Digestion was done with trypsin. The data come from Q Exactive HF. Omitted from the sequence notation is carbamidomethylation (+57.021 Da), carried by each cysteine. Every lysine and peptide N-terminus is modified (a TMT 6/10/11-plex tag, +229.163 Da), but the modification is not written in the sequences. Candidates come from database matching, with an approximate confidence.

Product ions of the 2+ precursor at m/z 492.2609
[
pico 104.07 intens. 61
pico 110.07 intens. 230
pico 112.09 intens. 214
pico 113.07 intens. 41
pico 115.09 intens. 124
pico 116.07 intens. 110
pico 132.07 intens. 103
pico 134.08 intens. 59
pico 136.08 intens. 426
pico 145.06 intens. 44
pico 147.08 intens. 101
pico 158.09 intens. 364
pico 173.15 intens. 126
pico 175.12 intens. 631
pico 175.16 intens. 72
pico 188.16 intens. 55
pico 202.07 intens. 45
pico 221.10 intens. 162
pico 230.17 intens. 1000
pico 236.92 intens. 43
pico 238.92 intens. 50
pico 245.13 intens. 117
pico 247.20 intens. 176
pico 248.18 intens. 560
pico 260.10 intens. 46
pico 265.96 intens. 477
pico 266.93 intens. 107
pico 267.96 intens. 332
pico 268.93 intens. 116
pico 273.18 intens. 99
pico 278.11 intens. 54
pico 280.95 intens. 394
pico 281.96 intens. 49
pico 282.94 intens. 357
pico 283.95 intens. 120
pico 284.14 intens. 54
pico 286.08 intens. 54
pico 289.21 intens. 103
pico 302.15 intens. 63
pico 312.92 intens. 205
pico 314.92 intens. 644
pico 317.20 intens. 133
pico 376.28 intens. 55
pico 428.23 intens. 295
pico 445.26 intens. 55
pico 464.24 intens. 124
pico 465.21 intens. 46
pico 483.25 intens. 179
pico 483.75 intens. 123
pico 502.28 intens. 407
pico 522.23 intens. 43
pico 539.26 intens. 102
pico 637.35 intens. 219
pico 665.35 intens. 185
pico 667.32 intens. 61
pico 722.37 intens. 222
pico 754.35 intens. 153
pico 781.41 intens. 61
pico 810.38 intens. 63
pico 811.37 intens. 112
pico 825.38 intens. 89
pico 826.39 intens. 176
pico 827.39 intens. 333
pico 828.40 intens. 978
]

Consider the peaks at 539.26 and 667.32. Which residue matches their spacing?
Difference 128.06, in line with glutamine (Q) (residue mass 128.06).

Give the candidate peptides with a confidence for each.
SQGYGSR (high)

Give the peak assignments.
112.09 R-NH3 immonium
136.08 Y immonium
158.09 y1-NH3+
175.12 y1+
230.17 whole tag
245.13 y2-NH3+
278.11 int GYG
289.21 a1+
302.15 y3-NH3+
317.20 b1+
445.26 b2+
465.21 y4-NH3+
483.25 prec-H2O++
483.75 prec-NH3++
502.28 b3+
522.23 y5-NH3+
539.26 y5+
637.35 a4+
665.35 b4+
667.32 y6+
722.37 b5+

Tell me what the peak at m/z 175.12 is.
mz=175.12; ion=y1+; description=the last residue (R), charge 1+

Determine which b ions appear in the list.
b1, b2, b3, b4 and b5.